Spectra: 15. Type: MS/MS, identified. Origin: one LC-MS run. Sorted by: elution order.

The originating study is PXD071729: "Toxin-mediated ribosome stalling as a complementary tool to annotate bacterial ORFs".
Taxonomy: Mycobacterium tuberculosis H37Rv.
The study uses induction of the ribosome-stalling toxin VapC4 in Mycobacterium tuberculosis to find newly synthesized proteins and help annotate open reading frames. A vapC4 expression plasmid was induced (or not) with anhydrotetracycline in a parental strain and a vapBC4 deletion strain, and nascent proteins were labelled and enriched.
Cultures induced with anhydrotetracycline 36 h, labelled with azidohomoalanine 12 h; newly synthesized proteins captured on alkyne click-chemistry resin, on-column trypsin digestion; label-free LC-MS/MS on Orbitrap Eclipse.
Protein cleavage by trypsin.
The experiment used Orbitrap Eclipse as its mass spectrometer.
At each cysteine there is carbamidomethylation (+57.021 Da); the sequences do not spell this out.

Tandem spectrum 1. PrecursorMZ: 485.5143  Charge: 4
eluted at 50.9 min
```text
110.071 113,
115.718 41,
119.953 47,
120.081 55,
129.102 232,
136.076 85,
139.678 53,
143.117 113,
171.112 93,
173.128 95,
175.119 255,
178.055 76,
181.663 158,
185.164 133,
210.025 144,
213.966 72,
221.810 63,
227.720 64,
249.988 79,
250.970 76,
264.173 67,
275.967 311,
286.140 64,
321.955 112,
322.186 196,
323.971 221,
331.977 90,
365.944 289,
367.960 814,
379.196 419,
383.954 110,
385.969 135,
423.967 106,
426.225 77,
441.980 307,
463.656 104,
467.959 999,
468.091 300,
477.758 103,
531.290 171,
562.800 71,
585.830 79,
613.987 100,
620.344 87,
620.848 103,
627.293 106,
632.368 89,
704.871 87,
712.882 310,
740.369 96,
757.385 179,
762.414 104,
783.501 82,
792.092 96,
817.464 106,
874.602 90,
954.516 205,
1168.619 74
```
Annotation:
| m/z | ion |
|---|---|
| 175.12 | y1 |
| 632.37 | y5 |
| 954.52 | y8 |
| 477.76 | y8++ |
| 620.34 | y11++ |
| 712.88 | y13++ |
| 762.41 | y14++ |
| 613.99 | y18+++ |
| 171.11 | b2 |
| 143.12 | a2 |
| 110.07 | imm(H) |
| 620.85 | y11++ 13C |
Best candidate: VAGSTVGQATLHNASEIKR, 99%
PTMs: none; Theoretical neutral mass: 1938.0283 Da; Explained intensity: 18%; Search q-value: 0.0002; Observed mass: 1938.028 Da

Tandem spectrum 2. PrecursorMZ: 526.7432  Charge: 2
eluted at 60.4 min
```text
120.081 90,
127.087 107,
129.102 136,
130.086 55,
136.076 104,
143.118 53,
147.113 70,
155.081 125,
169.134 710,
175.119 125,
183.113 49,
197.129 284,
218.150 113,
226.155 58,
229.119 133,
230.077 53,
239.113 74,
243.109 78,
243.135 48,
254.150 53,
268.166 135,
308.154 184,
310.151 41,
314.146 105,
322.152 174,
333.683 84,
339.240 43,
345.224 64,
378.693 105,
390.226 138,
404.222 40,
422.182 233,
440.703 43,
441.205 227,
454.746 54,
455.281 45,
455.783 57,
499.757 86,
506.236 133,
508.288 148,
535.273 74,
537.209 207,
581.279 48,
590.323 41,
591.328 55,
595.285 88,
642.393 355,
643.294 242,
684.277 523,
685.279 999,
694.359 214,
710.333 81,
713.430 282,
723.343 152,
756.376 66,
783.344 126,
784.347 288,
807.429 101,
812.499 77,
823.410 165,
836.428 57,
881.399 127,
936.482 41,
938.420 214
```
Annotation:
| m/z | ion |
|---|---|
| 175.12 | y1 |
| 345.22 | y3 |
| 508.29 | y4 |
| 823.41 | y6 |
| 230.08 | b2 |
| 136.08 | imm(Y) |
Best candidate: DNEWYVAR, 90%
PTMs: none; Theoretical neutral mass: 1051.4723 Da; Explained intensity: 7%; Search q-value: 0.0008; Observed mass: 1051.472 Da
Apparently also in the isolation window: YRADHLIEAYEAK, charge 3, m/z 526.93; its peaks: y1 147.11, y2 218.15, b4 506.24, b5 643.29, y6 710.33, b6 756.38

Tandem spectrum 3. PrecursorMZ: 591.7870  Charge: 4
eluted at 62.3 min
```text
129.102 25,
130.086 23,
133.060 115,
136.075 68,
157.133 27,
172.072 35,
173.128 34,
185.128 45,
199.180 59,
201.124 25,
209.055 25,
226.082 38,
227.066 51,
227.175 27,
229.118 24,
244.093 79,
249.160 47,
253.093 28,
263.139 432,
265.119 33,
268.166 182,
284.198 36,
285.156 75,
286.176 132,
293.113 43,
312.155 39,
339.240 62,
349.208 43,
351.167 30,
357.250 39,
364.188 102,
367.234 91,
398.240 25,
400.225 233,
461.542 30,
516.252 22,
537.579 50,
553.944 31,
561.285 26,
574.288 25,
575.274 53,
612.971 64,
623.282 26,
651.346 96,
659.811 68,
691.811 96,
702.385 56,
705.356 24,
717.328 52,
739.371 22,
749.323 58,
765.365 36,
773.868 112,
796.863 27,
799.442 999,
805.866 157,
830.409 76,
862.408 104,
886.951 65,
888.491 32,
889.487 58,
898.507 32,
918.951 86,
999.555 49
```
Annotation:
| m/z | ion |
|---|---|
| 349.21 | y3 |
| 561.29 | y5 |
| 623.28 | y10++ |
| 691.81 | y11++ |
| 461.54 | y11+++ |
| 749.32 | y12++ |
| 805.87 | y13++ |
| 537.58 | y13+++ |
| 862.41 | y14++ |
| 575.27 | y14+++ |
| 918.95 | y15++ |
| 612.97 | y15+++ |
| 244.09 | b2 |
| 129.10 | y1-H2O |
| 130.09 | y1-NH3 |
| 659.81 | y11-CH4SO++ |
| 717.33 | y12-CH4SO++ |
| 773.87 | y13-CH4SO++ |
| 796.86 | y13-H2O++ |
| 830.41 | y14-CH4SO++ |
| 886.95 | y15-CH4SO++ |
| 226.08 | b2-H2O |
| 227.07 | b2-NH3 |
| 284.20 | int. GLL |
| 285.16 | int. NGL |
| 398.24 | int. NGLL |
Best candidate: DQNGLLILDHDEHM[Oxidation]RPDTTK, 90%
PTMs: oxidation on M14; Theoretical neutral mass: 2363.1176 Da; Explained intensity: 31%; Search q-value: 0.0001; Observed mass: 2363.119 Da
Apparently also in the isolation window: LATVPGGLSAAAR, charge 2, m/z 592.34; its peaks: b2 185.13, b3 286.18, y8 702.39, y9 799.44, y10 898.51, y11 999.56

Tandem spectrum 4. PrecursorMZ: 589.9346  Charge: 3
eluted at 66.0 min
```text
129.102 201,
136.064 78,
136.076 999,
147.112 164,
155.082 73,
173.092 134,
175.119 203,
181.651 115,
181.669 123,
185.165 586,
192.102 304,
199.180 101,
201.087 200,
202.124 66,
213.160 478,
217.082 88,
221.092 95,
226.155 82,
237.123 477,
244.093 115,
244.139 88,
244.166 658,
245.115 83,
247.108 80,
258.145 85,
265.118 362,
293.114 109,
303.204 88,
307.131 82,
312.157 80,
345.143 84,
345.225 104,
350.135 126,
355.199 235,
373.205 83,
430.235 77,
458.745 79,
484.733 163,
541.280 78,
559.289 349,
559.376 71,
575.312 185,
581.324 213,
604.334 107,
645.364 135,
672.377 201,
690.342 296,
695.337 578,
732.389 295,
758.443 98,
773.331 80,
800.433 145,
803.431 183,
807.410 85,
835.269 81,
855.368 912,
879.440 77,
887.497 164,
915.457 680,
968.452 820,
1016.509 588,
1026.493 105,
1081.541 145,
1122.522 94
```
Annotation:
| m/z | ion |
|---|---|
| 147.11 | y1 |
| 604.33 | y5 |
| 732.39 | y7 |
| 221.09 | b2 |
| 350.14 | b3 |
| 129.10 | y1-H2O |
| 258.15 | y2-NH3 |
| 136.08 | imm(Y) |
Best candidate: YGEYFTGAM[Oxidation]GAESIQK, 90%
PTMs: oxidation on M9; Theoretical neutral mass: 1766.7822 Da; Explained intensity: 15%; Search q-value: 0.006; Observed mass: 1766.782 Da
Apparently also in the isolation window: YTDQIWEPK, charge 2, m/z 590.29; its peaks: y2 244.17, b2 265.12, y3 373.21, y4 559.29, y6 800.43, y7 915.46, y8 1016.51

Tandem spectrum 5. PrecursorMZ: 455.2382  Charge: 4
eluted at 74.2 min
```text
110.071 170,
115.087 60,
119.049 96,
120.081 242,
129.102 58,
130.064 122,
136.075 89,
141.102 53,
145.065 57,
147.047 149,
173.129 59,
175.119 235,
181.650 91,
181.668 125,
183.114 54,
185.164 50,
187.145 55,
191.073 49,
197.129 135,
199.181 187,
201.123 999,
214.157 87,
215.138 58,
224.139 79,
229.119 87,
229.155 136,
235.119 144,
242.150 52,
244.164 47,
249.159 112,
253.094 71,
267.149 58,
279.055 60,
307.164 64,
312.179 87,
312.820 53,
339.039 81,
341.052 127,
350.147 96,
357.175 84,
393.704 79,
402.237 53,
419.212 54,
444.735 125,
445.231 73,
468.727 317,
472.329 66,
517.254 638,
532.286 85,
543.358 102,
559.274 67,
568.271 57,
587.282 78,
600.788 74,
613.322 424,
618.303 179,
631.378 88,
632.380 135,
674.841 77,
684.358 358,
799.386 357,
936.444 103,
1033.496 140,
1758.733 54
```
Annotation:
| m/z | ion |
|---|---|
| 175.12 | y1 |
| 312.18 | y2 |
| 613.32 | y5 |
| 307.16 | y5++ |
| 684.36 | y6 |
| 799.39 | y7 |
| 936.44 | y8 |
| 468.73 | y8++ |
| 312.82 | y8+++ |
| 1033.50 | y9 |
| 517.25 | y9++ |
| 618.30 | y11++ |
| 674.84 | y12++ |
| 229.12 | b2 |
| 357.18 | b3 |
| 201.12 | a2 |
| 187.15 | int. IT-CO |
| 197.13 | int. IT-H2O |
| 214.16 | int. IQ-CO |
| 215.14 | int. IT |
| 235.12 | int. PH |
| 242.15 | int. IQ |
| 253.09 | int. HD |
| 350.15 | int. PHD |
| 110.07 | imm(H) |
| 120.08 | imm(F) |
Best candidate: DIQLITTPHDAPGFHR, 99%
PTMs: none; Theoretical neutral mass: 1816.9220 Da; Explained intensity: 63%; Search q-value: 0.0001; Observed mass: 1816.924 Da

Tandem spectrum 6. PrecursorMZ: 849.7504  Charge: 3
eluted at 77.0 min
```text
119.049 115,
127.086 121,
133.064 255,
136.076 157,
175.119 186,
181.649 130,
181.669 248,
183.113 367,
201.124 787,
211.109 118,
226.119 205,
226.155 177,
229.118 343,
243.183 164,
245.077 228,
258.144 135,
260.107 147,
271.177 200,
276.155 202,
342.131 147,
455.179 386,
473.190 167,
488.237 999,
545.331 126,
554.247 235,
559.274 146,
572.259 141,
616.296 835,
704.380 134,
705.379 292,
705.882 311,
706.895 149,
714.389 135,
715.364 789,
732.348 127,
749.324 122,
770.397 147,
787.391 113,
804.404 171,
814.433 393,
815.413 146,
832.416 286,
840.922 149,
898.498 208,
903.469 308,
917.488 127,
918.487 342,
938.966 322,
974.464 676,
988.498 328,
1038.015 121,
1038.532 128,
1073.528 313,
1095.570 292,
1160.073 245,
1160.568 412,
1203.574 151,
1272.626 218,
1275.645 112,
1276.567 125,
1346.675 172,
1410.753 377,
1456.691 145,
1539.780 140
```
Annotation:
| m/z | ion |
|---|---|
| 276.16 | y2 |
| 488.24 | y4 |
| 559.27 | y5 |
| 616.30 | y6 |
| 715.36 | y7 |
| 814.43 | y8 |
| 974.46 | y9 |
| 1073.53 | y10 |
| 1272.63 | y12 |
| 1539.78 | y15 |
| 770.40 | y15++ |
| 938.97 | y18++ |
| 988.50 | y19++ |
| 1160.07 | y22++ |
| 229.12 | b2 |
| 473.19 | b4 |
| 572.26 | b5 |
| 1346.68 | b13 |
| 787.39 | b15++ |
| 258.14 | y2-H2O |
| 211.11 | b2-H2O |
| 455.18 | b4-H2O |
| 554.25 | b5-H2O |
| 201.12 | a2 |
| 226.12 | int. GAP |
| 245.08 | int. ED |
| 260.11 | int. VC |
| 342.13 | int. PDE |
| 1160.57 | y22++ 13C |
Best candidate: EVEDVVAEHPAVAQVCVVGAPDEK, 99%
PTMs: only the fixed ones; Theoretical neutral mass: 2546.2323 Da; Explained intensity: 59%; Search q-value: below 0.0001; Observed mass: 2546.229 Da

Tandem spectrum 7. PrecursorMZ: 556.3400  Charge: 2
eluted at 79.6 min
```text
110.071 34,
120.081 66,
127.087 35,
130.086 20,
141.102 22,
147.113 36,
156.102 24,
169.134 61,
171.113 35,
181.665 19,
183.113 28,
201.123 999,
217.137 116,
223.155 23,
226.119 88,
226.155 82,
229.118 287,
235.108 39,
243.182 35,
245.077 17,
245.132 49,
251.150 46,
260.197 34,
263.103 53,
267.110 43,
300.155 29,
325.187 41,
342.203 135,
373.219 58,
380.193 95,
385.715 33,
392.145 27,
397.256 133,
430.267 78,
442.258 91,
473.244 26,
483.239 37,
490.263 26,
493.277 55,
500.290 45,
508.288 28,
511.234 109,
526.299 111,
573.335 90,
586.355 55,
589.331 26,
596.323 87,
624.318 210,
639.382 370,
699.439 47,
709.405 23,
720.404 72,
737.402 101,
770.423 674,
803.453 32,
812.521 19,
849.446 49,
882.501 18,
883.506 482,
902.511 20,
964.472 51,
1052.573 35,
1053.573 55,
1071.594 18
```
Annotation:
| m/z | ion |
|---|---|
| 147.11 | y1 |
| 430.27 | y4 |
| 586.36 | y6 |
| 699.44 | y7 |
| 812.52 | y8 |
| 171.11 | b2 |
| 300.16 | b3 |
| 130.09 | y1-NH3 |
Best candidate: VAELLGVPVSK, 90%
PTMs: none; Theoretical neutral mass: 1110.6649 Da; Explained intensity: 5%; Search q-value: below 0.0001; Observed mass: 1110.665 Da
Apparently also in the isolation window: DIIMLEHIK, charge 2, m/z 556.31; its peaks: b2 229.12, y2 260.20, b3 342.20, y3 397.26, b4 473.24, y4 526.30, y5 639.38, y6 770.42, y7 883.51

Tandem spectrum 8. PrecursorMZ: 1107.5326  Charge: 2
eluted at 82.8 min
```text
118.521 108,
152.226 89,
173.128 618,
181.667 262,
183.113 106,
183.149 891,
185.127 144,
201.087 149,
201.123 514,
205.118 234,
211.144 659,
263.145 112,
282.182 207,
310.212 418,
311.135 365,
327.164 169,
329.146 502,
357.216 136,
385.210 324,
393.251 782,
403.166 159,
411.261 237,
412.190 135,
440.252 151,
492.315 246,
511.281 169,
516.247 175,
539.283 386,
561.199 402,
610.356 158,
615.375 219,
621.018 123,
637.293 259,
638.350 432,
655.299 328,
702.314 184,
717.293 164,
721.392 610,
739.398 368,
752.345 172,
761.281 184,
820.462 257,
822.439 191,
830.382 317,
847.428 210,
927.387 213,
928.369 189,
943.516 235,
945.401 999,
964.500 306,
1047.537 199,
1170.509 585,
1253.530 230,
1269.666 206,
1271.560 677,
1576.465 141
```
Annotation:
| m/z | ion |
|---|---|
| 205.12 | y2 |
| 615.38 | y6 |
| 943.52 | y10 |
| 1269.67 | y14 |
| 185.13 | b2 |
| 385.21 | b4 |
| 516.25 | b5 |
| 702.31 | b7 |
| 830.38 | b8 |
| 945.40 | b9 |
| 1170.51 | b12 |
| 1271.56 | b13 |
| 927.39 | b9-H2O |
| 928.37 | b9-NH3 |
| 1253.53 | b13-H2O |
| 357.22 | a4 |
| 310.21 | int. PIV |
| 327.16 | int. PGAT |
| 329.15 | int. PSGS |
| 403.17 | int. AAEM |
| 411.26 | int. PIVT |
| 539.28 | int. PSGSPI |
Best candidate: LAAEMGEQDPGATPSGSPIVTVS, 90%
PTMs: none; Theoretical neutral mass: 2213.0522 Da; Explained intensity: 41%; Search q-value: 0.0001; Observed mass: 2213.051 Da

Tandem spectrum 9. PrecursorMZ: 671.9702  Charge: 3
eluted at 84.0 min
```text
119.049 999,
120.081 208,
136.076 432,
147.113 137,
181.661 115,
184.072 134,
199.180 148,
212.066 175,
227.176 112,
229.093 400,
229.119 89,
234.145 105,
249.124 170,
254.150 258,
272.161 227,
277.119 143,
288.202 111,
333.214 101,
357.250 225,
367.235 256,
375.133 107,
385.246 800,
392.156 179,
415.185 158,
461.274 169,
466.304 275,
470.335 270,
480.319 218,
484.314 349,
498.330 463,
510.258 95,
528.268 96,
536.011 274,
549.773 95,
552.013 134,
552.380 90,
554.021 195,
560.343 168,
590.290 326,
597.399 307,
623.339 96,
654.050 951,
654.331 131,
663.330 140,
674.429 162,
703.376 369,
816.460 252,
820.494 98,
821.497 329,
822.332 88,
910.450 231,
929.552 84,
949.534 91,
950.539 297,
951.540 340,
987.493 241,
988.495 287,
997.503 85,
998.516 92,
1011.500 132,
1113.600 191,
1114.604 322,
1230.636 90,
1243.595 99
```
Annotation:
| m/z | ion |
|---|---|
| 147.11 | y1 |
| 510.26 | y4 |
| 623.34 | y5 |
| 910.45 | y8 |
| 1011.50 | y9 |
| 277.12 | b2 |
| 1243.60 | y11-H2O |
| 822.33 | b7-H2O |
| 249.12 | a2 |
| 120.08 | imm(F) |
| 136.08 | imm(Y) |
Best candidate: FEYSPESYTGTELEYAK, 90%
PTMs: none; Theoretical neutral mass: 2012.8891 Da; Explained intensity: 13%; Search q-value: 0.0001; Observed mass: 2012.889 Da
Apparently also in the isolation window: NNYEFLVQVSK, charge 2, m/z 670.85; its peaks: b2 229.09, y2 234.15, y3 333.21, b3 392.16, y4 461.27, y5 560.34, y7 820.49, y8 949.53

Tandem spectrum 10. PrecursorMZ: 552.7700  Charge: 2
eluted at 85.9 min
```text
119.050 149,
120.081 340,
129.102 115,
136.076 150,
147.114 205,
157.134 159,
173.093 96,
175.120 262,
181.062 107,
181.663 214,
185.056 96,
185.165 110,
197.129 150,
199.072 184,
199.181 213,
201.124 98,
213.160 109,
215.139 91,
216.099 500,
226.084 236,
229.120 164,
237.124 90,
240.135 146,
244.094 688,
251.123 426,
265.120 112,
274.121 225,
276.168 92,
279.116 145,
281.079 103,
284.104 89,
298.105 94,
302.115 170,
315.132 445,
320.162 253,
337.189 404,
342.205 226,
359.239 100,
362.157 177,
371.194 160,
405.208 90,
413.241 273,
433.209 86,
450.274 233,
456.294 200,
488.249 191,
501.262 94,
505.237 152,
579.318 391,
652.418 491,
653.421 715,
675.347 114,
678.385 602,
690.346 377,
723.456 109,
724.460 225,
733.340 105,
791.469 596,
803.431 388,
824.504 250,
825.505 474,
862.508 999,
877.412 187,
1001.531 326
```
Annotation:
| m/z | ion |
|---|---|
| 175.12 | y1 |
| 359.24 | y3 |
| 690.35 | y6 |
| 803.43 | y7 |
| 302.12 | b2 |
| 284.10 | b2-H2O |
| 274.12 | a2 |
Best candidate: DWLSEDLAR, 90%
PTMs: none; Theoretical neutral mass: 1103.5247 Da; Explained intensity: 10%; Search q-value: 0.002; Observed mass: 1103.525 Da

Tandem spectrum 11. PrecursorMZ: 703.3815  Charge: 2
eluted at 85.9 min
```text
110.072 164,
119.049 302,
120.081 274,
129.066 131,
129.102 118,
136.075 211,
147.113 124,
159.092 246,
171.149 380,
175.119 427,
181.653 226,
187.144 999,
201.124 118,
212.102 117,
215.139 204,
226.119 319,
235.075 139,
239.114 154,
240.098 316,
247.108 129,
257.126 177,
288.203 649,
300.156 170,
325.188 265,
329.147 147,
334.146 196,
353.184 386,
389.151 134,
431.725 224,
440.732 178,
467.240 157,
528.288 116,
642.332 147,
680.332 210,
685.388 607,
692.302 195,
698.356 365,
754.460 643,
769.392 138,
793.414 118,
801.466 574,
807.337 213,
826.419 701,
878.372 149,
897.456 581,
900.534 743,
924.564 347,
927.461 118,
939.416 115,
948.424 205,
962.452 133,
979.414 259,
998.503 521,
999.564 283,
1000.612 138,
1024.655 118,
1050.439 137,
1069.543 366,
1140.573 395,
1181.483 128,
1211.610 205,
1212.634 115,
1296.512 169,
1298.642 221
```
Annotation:
| m/z | ion |
|---|---|
| 175.12 | y1 |
| 801.47 | y7 |
| 900.53 | y8 |
| 389.15 | b4-H2O |
Best candidate: ATSM[Oxidation]VVVPVMLSR, 90%
PTMs: oxidation on M4; Theoretical neutral mass: 1404.7469 Da; Explained intensity: 11%; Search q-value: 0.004; Observed mass: 1404.748 Da

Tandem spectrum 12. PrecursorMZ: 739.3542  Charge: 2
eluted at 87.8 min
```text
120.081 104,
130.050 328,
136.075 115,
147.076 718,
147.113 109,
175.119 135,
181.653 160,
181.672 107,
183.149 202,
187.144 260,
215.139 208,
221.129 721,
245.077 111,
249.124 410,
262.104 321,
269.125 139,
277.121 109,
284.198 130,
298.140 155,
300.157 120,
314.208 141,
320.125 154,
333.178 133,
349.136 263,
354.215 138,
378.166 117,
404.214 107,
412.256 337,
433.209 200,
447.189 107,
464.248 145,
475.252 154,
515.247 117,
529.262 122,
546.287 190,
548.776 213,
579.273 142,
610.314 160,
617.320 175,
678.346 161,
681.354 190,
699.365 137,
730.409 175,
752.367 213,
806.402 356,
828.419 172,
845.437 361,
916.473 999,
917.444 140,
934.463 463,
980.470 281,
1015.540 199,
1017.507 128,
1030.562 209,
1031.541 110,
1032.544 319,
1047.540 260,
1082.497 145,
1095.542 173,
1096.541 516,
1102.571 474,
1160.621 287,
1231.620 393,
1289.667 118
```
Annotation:
| m/z | ion |
|---|---|
| 147.08 | y1 |
| 262.10 | y2 |
| 349.14 | y3 |
| 300.16 | b3 |
| 515.25 | b5 |
| 699.37 | b7 |
| 828.42 | b8 |
| 130.05 | y1-NH3 |
| 245.08 | y2-NH3 |
| 610.31 | b6-H2O |
| 681.35 | b7-H2O |
Best candidate: EGLSQLAESTISDQ, 99%
PTMs: none; Theoretical neutral mass: 1476.6944 Da; Explained intensity: 18%; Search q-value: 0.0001; Observed mass: 1476.694 Da

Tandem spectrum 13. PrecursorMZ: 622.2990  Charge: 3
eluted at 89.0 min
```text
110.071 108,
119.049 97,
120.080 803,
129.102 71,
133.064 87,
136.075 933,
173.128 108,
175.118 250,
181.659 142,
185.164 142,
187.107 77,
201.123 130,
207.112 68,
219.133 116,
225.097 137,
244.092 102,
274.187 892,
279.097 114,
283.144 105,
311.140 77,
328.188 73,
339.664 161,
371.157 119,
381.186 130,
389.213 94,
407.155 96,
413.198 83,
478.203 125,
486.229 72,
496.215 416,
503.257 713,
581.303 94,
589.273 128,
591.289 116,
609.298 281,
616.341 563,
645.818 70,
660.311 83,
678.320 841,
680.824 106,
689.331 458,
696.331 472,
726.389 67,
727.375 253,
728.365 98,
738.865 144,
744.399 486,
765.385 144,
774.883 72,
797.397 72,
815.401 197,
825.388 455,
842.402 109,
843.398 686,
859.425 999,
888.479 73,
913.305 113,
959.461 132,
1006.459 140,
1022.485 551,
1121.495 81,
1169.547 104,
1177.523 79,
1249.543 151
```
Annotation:
| m/z | ion |
|---|---|
| 175.12 | y1 |
| 274.19 | y2 |
| 389.21 | y3 |
| 503.26 | y4 |
| 616.34 | y5 |
| 744.40 | y6 |
| 859.43 | y7 |
| 1022.49 | y8 |
| 1169.55 | y9 |
| 225.10 | b2 |
| 381.19 | b4 |
| 496.22 | b5 |
| 609.30 | b6 |
| 696.33 | b7 |
| 843.40 | b8 |
| 1006.46 | b9 |
| 1121.50 | b10 |
| 1249.54 | b11 |
| 486.23 | y4-NH3 |
| 726.39 | y6-H2O |
| 727.38 | y6-NH3 |
| 842.40 | y7-NH3 |
| 478.20 | b5-H2O |
| 591.29 | b6-H2O |
| 678.32 | b7-H2O |
| 339.66 | b7-H2O++ |
| 825.39 | b8-H2O |
| 413.20 | b8-H2O++ |
| 581.30 | a6 |
| 815.40 | a8 |
| 173.13 | int. LS-CO |
| 201.12 | int. LS |
| 244.09 | int. DQ |
| 279.10 | int. YD |
| 283.14 | int. FY-CO |
| 311.14 | int. FY |
| 328.19 | int. VDL |
| 407.16 | int. YDQ |
| 110.07 | imm(H) |
| 120.08 | imm(F) |
| 136.08 | imm(Y) |
Best candidate: HSGVDLSFYDQINDVR, 99%
PTMs: none; Theoretical neutral mass: 1863.8751 Da; Explained intensity: 82%; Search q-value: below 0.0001; Observed mass: 1863.875 Da

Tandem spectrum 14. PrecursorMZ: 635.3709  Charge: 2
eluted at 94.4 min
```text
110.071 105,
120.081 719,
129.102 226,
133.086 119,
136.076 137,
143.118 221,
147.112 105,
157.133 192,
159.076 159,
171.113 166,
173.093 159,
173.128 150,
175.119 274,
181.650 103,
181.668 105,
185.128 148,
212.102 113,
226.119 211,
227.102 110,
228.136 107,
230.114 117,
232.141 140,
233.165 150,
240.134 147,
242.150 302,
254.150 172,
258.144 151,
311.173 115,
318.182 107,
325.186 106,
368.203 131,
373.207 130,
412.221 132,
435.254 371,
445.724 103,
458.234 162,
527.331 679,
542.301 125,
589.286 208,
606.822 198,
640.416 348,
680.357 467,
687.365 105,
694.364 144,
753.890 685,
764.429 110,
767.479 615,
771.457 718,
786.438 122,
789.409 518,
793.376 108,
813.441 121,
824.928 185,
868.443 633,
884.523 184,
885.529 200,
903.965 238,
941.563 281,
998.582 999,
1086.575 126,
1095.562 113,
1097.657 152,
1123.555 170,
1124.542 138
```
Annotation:
| m/z | ion |
|---|---|
| 175.12 | y1 |
| 527.33 | y5 |
| 640.42 | y6 |
| 771.46 | y7 |
| 941.56 | y9 |
| 998.58 | y10 |
| 1097.66 | y11 |
| 173.09 | b2 |
| 254.15 | b3-H2O |
| 311.17 | b4-H2O |
| 228.14 | int. GGL |
| 240.13 | int. TVG-H2O |
| 258.14 | int. TVG |
Best candidate: ATVGGLMLPVGVR, 99%
PTMs: none; Theoretical neutral mass: 1268.7275 Da; Explained intensity: 29%; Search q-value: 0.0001; Observed mass: 1268.727 Da

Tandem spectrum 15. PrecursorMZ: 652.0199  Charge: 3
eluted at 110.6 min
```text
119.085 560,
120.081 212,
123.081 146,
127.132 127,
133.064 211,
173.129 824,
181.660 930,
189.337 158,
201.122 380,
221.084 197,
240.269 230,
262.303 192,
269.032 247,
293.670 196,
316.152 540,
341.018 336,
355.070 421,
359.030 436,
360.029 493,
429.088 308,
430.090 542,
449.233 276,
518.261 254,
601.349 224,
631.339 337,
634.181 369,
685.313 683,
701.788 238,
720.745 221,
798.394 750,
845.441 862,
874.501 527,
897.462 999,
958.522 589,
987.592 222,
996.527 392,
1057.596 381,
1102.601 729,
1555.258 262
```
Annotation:
| m/z | ion |
|---|---|
| 518.26 | y4 |
| 631.34 | y5 |
| 845.44 | y7 |
| 958.52 | y8 |
| 1057.60 | y9 |
| 685.31 | b6 |
| 798.39 | b7 |
| 897.46 | b8 |
| 449.23 | b8++ |
| 996.53 | b9 |
| 120.08 | b2-NH3++ |
Best candidate: RVCPGDIVVLDVLDLDR, 90%
PTMs: only the fixed ones; Theoretical neutral mass: 1953.0353 Da; Explained intensity: 36%; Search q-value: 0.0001; Observed mass: 1953.038 Da